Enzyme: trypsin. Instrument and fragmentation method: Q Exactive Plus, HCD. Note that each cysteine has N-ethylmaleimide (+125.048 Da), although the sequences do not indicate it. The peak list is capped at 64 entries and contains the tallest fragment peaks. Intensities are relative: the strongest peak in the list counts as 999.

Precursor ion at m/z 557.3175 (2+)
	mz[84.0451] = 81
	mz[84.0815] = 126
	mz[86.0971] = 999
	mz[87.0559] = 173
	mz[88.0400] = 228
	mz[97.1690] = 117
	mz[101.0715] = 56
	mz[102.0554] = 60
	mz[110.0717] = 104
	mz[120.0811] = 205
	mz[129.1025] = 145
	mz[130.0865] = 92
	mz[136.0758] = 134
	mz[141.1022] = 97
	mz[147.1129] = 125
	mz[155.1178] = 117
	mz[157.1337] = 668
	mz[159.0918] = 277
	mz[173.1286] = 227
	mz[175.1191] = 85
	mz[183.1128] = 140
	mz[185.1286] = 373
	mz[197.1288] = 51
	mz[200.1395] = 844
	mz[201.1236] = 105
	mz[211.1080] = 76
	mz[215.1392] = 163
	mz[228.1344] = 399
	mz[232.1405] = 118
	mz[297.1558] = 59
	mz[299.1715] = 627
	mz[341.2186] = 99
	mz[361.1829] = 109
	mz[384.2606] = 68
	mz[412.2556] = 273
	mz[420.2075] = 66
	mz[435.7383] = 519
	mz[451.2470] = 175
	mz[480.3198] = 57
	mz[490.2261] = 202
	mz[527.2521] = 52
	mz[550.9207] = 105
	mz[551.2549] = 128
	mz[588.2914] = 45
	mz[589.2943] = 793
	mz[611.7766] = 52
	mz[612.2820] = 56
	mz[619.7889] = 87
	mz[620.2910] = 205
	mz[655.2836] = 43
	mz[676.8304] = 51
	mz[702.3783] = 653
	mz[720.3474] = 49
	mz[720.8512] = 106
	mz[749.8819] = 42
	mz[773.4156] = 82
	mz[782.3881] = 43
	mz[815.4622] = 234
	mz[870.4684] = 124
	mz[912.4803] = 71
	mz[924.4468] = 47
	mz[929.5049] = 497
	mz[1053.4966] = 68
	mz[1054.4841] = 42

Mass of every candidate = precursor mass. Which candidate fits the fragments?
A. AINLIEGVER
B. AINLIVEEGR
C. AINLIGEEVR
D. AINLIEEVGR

Answer: B
Matches (b and y ions) = 8 for A, 11 for B, 8 for C and 9 for D.

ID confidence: 99%
Identified fragments: 84.0451 -> imm. E-H2O, 86.0971 -> imm. L/I, 87.0559 -> imm. N, 102.0554 -> imm. E, 157.1337 -> a2, 175.1191 -> y1, 185.1286 -> b2, 200.1395 -> int IN-CO, 228.1344 -> int IN, 232.1405 -> y2, 299.1715 -> b3, 341.2186 -> int INL, 361.1829 -> y3, 384.2606 -> a4, 412.2556 -> b4, 490.2261 -> y4, 589.2943 -> y5, 702.3783 -> y6, 815.4622 -> y7, 912.4803 -> y8-NH3, 929.5049 -> y8